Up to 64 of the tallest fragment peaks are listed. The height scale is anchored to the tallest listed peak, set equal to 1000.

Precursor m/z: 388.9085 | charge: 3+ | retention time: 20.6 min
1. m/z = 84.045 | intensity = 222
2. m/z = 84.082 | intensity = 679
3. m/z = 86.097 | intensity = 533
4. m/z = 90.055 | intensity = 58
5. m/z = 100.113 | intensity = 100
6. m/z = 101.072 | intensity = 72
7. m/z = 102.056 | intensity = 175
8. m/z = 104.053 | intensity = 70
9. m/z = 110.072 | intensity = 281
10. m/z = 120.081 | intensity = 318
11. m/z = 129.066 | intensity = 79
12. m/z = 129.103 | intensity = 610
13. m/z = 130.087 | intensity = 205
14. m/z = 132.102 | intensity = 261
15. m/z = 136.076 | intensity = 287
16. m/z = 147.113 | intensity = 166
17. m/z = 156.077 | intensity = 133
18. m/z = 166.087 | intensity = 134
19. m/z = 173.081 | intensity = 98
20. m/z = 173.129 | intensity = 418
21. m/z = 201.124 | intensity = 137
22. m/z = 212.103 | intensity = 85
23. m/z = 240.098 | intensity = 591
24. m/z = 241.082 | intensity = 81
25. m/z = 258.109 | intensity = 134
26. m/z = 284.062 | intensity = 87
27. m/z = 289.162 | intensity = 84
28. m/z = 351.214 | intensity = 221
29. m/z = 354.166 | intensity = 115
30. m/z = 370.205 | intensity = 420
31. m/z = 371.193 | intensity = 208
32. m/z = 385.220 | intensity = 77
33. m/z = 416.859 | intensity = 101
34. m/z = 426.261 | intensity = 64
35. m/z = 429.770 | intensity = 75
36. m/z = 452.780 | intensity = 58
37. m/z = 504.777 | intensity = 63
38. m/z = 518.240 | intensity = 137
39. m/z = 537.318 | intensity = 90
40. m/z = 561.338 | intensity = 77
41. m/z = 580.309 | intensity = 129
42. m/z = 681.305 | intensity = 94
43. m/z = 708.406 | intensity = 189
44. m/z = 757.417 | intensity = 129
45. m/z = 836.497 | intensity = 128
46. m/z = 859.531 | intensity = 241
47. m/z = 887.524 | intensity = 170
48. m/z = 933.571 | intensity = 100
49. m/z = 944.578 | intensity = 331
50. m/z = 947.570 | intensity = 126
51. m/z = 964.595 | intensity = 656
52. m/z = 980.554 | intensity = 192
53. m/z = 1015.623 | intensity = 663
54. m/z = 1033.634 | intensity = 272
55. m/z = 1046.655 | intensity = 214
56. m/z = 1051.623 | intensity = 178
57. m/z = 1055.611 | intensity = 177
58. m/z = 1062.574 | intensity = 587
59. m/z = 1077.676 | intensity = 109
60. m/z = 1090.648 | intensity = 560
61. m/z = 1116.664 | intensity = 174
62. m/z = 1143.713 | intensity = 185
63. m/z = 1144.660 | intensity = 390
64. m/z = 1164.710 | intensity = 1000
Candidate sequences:
1) SLKKKYREL [0.99]
Elemental formula: C53H93N15O14
Mass error: +0.9 ppm
Matched intensity: 34%
Backbone bonds with an ion: 6 of 8
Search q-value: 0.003
From protein: Coiled-coil domain-containing protein 149 (CCDC149, Q6ZUS6)
Position in protein: 11-19
Precursor neutral mass: 1163.704 Da
Order taken from the database: Y6-E8
Fragment matches:
132.102,y1
580.309,y4
708.406,y5
836.497,y6
964.595,y7
1077.676,y8
201.124,b2
947.570,y7-NH3
173.129,a2
1164.710,parent
84.045,imm. E-H2O
84.082,imm. K-NH3
86.097,imm. L/I
102.056,imm. E
136.076,imm. Y

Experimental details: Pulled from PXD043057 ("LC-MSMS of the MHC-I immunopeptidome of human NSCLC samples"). The analysed material came from Homo sapiens. Sample conditions: material: lung tumor tissue; clinical group: non-small cell lung carcinoma; extract: MHC class I immunoprecipitation (W6/32), eluted peptides. No digest: the peptides were measured without adding a protease. Acquisition was done on orbitrap.